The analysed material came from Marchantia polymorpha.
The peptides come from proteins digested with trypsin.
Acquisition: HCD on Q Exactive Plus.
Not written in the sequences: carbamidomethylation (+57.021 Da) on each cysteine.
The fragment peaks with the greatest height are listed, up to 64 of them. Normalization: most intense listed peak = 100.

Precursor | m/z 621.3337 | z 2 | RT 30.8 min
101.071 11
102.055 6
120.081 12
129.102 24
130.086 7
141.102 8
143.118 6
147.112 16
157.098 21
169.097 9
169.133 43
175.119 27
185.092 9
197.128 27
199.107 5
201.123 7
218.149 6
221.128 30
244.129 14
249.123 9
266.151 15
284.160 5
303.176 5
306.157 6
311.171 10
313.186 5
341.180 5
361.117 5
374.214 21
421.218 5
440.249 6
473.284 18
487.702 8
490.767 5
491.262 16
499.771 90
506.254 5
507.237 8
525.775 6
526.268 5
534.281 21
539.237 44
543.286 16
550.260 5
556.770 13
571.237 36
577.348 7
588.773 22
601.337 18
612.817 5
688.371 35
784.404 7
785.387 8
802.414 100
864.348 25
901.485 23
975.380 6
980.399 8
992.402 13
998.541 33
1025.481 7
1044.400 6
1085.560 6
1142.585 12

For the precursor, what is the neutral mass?
1240.653 Da, the result of (m/z minus 1.00728) times 2.

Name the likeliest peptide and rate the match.
VGSPVNSQVAQR
How sure: 99%
Runners-up: nothing close

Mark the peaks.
[(175.119, "y1+"), (303.176, "y2+"), (374.214, "y3+"), (473.284, "y4+"), (601.337, "y5+"), (688.371, "y6+"), (802.414, "y7+"), (901.485, "y8+"), (998.541, "y9+"), (499.771, "y9++"), (1085.560, "y10+"), (543.286, "y10++"), (1142.585, "y11+"), (157.098, "b2+"), (244.129, "b3+"), (341.180, "b4+"), (440.249, "b5+"), (784.404, "y7-H2O+"), (785.387, "y7-NH3+"), (490.767, "y9-H2O++"), (491.262, "y9-NH3++"), (534.281, "y10-H2O++"), (129.102, "a2+"), (313.186, "a4+"), (612.817, "p-NH3++"), (169.133, "int. PV-CO"), (185.092, "int. SP"), (197.128, "int. PV"), (266.151, "int. SPV-H2O"), (284.160, "int. SPV"), (311.171, "int. PVN"), (101.071, "Imm-Q")]

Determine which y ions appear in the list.
y1, y2, y3, y4, y5, y6, y7, y8, y9, y10 and y11.

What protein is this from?
Endopeptidase Clp (AXG93_1793s1010, A0A176WHW8), residues 136 to 147 (shared; other genes: 1).